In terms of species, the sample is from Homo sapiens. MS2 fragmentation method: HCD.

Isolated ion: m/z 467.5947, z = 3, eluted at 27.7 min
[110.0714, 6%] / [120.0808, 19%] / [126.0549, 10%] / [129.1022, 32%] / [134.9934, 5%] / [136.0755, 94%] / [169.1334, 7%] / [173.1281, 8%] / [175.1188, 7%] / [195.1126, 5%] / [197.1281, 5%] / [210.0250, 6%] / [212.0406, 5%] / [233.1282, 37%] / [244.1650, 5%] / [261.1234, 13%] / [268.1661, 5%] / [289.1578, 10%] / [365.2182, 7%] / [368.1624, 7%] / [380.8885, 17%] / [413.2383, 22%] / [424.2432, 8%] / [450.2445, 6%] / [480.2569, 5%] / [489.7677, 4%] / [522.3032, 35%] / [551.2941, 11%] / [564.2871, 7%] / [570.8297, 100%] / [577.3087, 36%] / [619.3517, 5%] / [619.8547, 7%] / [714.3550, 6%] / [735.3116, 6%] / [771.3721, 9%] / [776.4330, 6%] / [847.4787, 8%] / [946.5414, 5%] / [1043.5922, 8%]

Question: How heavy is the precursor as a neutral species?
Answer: 1399.762 Da, i.e. (m/z − 1.00728) × 3.

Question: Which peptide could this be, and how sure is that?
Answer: YPPPVAAKPTFGR, 99%

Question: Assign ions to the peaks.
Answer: 175.12 -> y1; 480.26 -> y4; 577.31 -> y5; 289.16 -> y5++; 776.43 -> y7; 847.48 -> y8; 424.24 -> y8++; 946.54 -> y9; 1043.59 -> y10; 522.30 -> y10++; 570.83 -> y11++; 380.89 -> y11+++; 619.35 -> y12++; 413.24 -> y12+++; 261.12 -> b2; 233.13 -> a2; 169.13 -> int PV-CO; 195.11 -> int PP; 197.13 -> int PV; 268.17 -> int PVA; 365.22 -> int PPVA; 120.08 -> imm(F); 136.08 -> imm(Y); 619.85 -> y12++ M+1